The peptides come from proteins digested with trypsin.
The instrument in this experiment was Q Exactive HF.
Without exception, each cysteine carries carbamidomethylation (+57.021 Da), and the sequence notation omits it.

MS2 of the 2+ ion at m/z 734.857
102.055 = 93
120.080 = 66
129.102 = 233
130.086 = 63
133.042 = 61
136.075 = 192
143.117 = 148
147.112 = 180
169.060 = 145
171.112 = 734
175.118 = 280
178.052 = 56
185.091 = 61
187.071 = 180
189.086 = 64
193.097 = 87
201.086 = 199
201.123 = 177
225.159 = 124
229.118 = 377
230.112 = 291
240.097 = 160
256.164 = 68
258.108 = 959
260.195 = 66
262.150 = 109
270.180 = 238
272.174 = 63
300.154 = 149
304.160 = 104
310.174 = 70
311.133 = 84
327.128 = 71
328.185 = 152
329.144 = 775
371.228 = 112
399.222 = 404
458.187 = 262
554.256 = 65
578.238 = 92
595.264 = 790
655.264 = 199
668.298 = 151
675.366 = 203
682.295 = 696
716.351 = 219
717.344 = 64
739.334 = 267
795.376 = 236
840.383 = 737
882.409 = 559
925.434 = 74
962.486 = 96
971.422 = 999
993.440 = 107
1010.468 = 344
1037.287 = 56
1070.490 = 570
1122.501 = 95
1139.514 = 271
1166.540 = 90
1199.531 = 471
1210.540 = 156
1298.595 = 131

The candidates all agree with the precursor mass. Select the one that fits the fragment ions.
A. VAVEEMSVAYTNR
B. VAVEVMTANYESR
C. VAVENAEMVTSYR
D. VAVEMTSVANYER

Pick B, VAVEVMTANYESR.

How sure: almost certain
Peak annotations: 175.12: y1 | 262.15: y2 | 554.26: y4 | 668.30: y5 | 739.33: y6 | 840.38: y7 | 971.42: y8 | 1070.49: y9 | 1199.53: y10 | 1298.60: y11 | 171.11: b2 | 270.18: b3 | 399.22: b4 | 143.12: a2 | 371.23: a4 | 300.15: AVE internal | 310.17: VEV-H2O internal | 328.19: VEV internal | 102.06: immonium E | 136.08: immonium Y